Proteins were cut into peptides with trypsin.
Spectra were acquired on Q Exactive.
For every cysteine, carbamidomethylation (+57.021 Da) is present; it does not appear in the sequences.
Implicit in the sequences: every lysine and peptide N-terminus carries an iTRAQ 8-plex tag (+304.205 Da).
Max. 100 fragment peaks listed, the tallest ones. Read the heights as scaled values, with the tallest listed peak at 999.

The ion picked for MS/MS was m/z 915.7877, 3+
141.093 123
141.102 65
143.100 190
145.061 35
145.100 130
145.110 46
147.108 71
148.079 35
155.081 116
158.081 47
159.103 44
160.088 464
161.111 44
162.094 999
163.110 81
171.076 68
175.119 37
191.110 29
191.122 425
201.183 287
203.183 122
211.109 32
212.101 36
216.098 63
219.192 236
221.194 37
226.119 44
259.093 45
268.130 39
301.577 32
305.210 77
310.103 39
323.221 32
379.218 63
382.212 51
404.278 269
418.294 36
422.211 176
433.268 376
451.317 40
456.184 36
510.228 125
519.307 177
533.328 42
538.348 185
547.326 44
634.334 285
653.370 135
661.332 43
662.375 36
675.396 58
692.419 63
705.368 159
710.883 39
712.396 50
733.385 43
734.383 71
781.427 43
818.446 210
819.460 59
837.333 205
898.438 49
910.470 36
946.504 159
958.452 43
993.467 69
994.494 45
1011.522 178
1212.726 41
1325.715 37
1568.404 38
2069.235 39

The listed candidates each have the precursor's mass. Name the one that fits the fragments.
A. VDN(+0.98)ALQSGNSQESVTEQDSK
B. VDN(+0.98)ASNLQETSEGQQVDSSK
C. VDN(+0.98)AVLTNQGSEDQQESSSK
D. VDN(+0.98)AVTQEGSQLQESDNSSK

Answer: A

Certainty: 99%
Marked peaks: 451.317: y1, 538.348: y2, 653.370: y3, 781.427: y4, 910.470: y5, 1011.522: y6, 404.278: b1, 519.307: b2, 634.334: b3, 705.368: b4, 818.446: b5, 946.504: b6, 382.212: y4-H2O 2+, 994.494: y6-NH3, 305.210: cleaved tag